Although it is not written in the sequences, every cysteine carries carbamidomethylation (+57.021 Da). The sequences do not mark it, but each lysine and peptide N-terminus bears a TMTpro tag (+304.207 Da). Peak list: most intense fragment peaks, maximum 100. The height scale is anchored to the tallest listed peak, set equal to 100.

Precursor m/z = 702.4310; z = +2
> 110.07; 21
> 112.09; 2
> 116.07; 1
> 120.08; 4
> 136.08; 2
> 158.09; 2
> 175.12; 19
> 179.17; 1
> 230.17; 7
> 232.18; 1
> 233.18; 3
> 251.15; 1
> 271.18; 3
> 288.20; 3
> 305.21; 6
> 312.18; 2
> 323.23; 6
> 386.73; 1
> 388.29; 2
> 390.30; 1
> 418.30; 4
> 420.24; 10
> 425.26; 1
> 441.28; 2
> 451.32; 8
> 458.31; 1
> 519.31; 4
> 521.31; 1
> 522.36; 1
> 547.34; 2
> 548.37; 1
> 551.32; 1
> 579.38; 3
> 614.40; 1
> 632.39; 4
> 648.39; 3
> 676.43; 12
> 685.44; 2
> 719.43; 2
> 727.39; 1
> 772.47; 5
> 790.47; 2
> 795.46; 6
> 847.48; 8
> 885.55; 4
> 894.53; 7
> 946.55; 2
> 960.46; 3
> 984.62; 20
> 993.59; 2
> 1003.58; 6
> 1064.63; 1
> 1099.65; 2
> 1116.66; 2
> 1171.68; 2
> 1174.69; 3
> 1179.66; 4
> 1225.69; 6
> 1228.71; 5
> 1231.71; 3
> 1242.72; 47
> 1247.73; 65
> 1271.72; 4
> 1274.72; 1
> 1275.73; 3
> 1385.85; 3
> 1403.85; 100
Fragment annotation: 175.12: y1; 288.20: y2; 458.31: y4; 614.40: y6; 685.44: y7; 772.47: y8; 885.55: y9; 984.62: y10; 420.24: b1; 519.31: b2; 632.39: b3; 719.43: b4; 790.47: b5; 847.48: b6; 946.55: b7; 1003.58: b8; 1116.66: b9; 158.09: y1-NH3; 271.18: y2-NH3; 441.28: y4-NH3; 1403.85: prec; 112.09: R-NH3 immonium; 305.21: whole tag
Assignment: DVLSAGVGLLR
Confidence in the match: confident, 99%
Mods: only the fixed ones; Chemical formula: C56[13C]7H111N15[15N]2O18; Calculated mass: 1402.8469 Da; Error: +0.4 ppm; Matched intensity: 44%; Backbone bonds with an ion: 10 of 10; Protein match: Protein LYRIC (MTDH, A0A9F2WHS1); Residues: 23-33; Protein's organism: Python bivittatus

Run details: Source species: Python bivittatus. The sample: material: heart ventricle tissue; mixed: pooled feeding timepoints (TMT multiplex). For digestion, trypsin was used. The instrument in this experiment was Q Exactive HF-X. Fragments with a clear isotope pattern were recalculated as singly charged ions.